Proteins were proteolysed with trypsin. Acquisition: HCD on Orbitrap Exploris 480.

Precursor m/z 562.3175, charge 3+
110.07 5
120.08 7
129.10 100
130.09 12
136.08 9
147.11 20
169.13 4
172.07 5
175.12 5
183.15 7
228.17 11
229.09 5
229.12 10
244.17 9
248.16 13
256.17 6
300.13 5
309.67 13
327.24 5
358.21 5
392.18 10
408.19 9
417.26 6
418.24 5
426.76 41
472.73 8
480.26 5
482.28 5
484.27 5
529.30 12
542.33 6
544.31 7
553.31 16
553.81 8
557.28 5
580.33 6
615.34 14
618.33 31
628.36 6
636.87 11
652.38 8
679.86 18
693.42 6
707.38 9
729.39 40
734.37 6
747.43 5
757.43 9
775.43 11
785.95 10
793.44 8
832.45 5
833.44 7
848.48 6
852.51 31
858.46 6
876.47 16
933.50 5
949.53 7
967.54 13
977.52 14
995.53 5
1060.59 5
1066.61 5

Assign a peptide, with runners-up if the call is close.
VKVEYVDPLRQPNK
ID confidence: 0.99

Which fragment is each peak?
- y1, 147.11
- y3, 358.21
- y7, 852.51
- y7²⁺, 426.76
- y8, 967.54
- y8²⁺, 484.27
- y9, 1066.61
- y10²⁺, 615.34
- y11²⁺, 679.86
- y12²⁺, 729.39
- y13²⁺, 793.44
- y13³⁺, 529.30
- b2, 228.17
- b3, 327.24
- b7, 833.44
- y1-H2O, 129.10
- y1-NH3, 130.09
- y7-NH3²⁺, 418.24
- y8-H2O, 949.53
- VEY internal, 392.18
- imm Y, 136.08